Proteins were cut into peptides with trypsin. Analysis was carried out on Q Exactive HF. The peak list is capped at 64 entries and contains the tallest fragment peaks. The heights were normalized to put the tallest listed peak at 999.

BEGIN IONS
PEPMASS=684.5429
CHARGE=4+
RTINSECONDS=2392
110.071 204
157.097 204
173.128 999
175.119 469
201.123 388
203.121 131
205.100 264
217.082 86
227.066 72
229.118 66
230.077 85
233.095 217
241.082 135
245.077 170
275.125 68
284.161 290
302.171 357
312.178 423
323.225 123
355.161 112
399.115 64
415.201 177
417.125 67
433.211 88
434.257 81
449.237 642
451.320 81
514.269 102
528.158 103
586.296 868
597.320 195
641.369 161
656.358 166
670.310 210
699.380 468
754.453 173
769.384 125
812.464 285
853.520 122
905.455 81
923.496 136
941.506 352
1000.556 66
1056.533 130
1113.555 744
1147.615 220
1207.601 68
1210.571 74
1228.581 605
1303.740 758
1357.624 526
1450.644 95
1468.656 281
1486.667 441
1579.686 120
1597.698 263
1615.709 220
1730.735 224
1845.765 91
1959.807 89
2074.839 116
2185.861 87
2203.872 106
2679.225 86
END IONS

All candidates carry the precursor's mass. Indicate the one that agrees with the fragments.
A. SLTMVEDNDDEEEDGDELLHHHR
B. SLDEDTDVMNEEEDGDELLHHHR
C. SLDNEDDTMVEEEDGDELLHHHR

A: SLTMVEDNDDEEEDGDELLHHHR.

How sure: confident
Annotated peaks: 175.119 (y1), 312.178 (y2), 449.237 (y3), 586.296 (y4), 699.380 (y5), 812.464 (y6), 941.506 (y7), 1056.533 (y8), 1113.555 (y9), 1228.581 (y10), 1357.624 (y11), 1486.667 (y12), 1615.709 (y13), 1730.735 (y14), 1845.765 (y15), 1959.807 (y16), 2074.839 (y17), 2203.872 (y18), 201.123 (b2), 302.171 (b3), 433.211 (b4), 923.496 (y7-H2O), 1210.571 (y10-H2O), 670.310 (y11-H2O²⁺), 1468.656 (y12-H2O), 1597.698 (y13-H2O), 2185.861 (y18-H2O), 284.161 (b3-H2O), 415.201 (b4-H2O), 514.269 (b5-H2O), 173.128 (a2), 205.100 (int TM-CO), 217.082 (int ED-CO), 227.066 (int ED-H2O), 229.118 (int VE), 230.077 (int DN), 233.095 (int TM), 245.077 (int ED), 275.125 (int HH), 417.125 (int EDGD), 110.071 (imm H)